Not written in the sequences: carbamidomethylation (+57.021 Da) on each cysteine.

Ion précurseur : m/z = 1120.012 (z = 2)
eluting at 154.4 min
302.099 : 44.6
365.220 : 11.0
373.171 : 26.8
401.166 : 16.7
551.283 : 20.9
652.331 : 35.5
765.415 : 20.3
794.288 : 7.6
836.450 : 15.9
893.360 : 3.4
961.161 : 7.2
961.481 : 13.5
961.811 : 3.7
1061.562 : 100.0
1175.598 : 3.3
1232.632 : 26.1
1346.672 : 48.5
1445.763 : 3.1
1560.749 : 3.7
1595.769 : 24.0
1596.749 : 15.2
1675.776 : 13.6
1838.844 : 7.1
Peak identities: 365.220: y3; 551.283: y5; 652.331: y6; 765.415: y7; 836.450: y8; 1061.562: y10; 1175.598: y11; 1232.632: y12; 1346.672: y13; 1445.763: y14; 1560.749: y15; 1675.776: y16; 1838.844: y17; 302.099: b3; 401.166: b4; 794.288: b7; 893.360: b8; 373.171: a4
Putative peptide: ADDVYDDVNGNPQALTGEAFK
Certainty: firm
Modified residues: none; Molecular formula: C96H143N25O37; Calculated monoisotopic mass: 2238.0077 Da; Bonds covered: 14 of 20; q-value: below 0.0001; Protein: Carbohydrate-selective porin (oprB-I, Q88P34); Location: 274-294; Taxon: Pseudomonas putida; Precursor neutral mass: 2238.009 Da; Residues the ladder does not order: A1-D3, P12-Q13, G17-E18, A19-K21

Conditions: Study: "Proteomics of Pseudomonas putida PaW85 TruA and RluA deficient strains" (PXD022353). Organism(s): Pseudomonas putida KT2440. Proteins were cut into peptides with trypsin. The data come from LTQ Orbitrap XL.